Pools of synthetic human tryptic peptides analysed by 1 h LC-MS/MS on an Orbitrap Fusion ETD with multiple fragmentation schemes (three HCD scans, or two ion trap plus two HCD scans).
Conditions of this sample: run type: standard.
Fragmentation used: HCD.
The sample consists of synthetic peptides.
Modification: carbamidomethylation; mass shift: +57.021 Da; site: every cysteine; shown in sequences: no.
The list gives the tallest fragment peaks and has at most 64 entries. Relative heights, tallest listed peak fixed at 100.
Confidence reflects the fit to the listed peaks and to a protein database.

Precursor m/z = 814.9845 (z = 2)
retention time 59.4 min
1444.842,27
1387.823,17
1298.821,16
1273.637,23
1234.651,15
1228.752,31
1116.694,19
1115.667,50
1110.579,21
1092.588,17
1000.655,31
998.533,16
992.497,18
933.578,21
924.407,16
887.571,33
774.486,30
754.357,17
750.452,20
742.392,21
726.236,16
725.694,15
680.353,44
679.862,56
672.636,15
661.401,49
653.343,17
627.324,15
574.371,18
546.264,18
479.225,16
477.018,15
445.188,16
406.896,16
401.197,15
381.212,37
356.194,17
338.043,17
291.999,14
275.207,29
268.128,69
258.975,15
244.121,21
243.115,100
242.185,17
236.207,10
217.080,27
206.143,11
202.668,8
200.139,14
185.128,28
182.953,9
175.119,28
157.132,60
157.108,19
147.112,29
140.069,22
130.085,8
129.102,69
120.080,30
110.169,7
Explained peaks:
y1	147.112
y2	275.207
y4	574.371
y5	661.401
y6	774.486
y7	887.571
y8	1000.655
y9	1115.667
y10	1228.752
y12	1444.842
b2	185.128
b4	401.197
b7	742.392
y1-H2O	129.102
y1-NH3	130.085
a2	157.132
internal SELD	445.188
Hits:
1. AISELDILLSWIKK: very high
Elemental formula: C77H129N17O21
Measured neutral mass: 1627.954 Da
Order taken from the database: A1-I2, S3-E4, W11-I12